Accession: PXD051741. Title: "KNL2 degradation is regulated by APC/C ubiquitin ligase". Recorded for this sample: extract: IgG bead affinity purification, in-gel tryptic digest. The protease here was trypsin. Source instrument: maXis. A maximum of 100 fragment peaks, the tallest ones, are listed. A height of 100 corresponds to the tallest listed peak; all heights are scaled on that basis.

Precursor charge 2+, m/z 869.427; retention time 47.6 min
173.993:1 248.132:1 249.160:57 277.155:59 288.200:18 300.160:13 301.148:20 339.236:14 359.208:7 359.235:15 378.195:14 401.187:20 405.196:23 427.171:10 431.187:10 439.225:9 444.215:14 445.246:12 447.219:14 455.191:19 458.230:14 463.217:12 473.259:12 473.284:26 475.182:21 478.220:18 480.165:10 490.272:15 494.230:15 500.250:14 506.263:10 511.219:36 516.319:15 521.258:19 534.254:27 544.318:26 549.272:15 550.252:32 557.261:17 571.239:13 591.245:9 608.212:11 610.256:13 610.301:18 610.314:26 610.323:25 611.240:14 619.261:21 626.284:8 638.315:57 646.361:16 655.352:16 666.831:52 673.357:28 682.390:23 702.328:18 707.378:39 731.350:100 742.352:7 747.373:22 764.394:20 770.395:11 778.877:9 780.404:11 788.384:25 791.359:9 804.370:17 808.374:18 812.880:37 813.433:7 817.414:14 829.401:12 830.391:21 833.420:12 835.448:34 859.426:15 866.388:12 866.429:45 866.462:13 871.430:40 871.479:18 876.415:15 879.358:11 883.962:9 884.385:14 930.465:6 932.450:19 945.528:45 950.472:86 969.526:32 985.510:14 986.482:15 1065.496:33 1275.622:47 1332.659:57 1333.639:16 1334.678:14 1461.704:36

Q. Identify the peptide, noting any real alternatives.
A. LYEGPLDDQYANAIR - 99%

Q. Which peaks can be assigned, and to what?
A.
a2+ 249.160
b2+ 277.155
y2+ 288.200
y3+ 359.235
a3+ 378.195
b4+ 463.217
y4+ 473.284
y5+ 544.318
y11++ 638.315
b6-H2O+ 655.352
y12++ 666.831
b6+ 673.357
y6+ 707.378
y13++ 731.350
b7+ 788.384
y14-NH3++ 804.370
y14++ 812.880
y7+ 835.448
y8-H2O+ 932.450
y8+ 950.472
y9+ 1065.496
y11+ 1275.622
y12+ 1332.659
y13+ 1461.704

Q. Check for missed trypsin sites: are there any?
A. None present.